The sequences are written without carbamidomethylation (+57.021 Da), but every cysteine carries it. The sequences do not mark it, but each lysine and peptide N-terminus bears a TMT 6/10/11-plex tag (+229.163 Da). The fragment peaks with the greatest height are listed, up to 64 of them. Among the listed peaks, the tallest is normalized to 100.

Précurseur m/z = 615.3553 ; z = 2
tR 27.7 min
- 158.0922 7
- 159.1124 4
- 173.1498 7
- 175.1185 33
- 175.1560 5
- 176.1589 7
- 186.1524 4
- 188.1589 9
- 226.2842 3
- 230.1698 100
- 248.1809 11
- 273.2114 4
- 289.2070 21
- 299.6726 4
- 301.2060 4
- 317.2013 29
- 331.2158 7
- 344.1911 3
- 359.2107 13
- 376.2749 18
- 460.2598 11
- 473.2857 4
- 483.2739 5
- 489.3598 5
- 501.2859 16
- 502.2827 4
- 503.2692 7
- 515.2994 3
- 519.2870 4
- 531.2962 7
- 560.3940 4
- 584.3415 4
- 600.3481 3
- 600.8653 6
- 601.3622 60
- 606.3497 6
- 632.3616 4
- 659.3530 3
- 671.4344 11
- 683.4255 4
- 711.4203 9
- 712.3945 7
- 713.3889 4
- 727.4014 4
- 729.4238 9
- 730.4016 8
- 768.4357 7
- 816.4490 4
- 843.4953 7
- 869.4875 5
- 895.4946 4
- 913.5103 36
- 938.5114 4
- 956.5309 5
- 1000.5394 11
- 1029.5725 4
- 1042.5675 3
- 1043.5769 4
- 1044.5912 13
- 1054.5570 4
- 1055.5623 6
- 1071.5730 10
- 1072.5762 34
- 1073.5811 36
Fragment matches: y1-17 158.09; y1 175.12; intact tag 230.17; a1 289.21; b1 317.20; y3-17 344.19; a3 473.29; b3-18 483.27; b3 501.29; y5 519.29; precursor-18(2+) 606.35; y6 632.36; a5 683.43; b5 711.42; y7-17 712.39; y7 729.42; b6 768.44; y8 816.45; b7 869.49; y9-18 895.49; y9 913.51; b8-18 938.51; b8 956.53
What it could be:
1. SPSPLGTSVR | confident
Modifications: only the fixed ones
Elemental formula: C50[13C]4H93N14[15N]O17
Calculated mass: 1228.6978 Da
Precursor mass error: -1.5 ppm
Matched intensity: 46%
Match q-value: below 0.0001
Protein match: Pleckstrin homology-like domain family B member 2 (PHLDB2, Q86SQ0)
Residues: 71-80
Species: Homo sapiens
Precursor neutral mass: 1228.696 Da
Residues the ladder does not order: none

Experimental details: Species sampled: Homo sapiens. Recorded for this sample: strain: SaOS-2; material: osteosarcoma cells; tmt mix: MST4 overexpression and empty vector control, three replicates each. The digestion used trypsin. Instrument used: Orbitrap Fusion. Fragmentation used: HCD.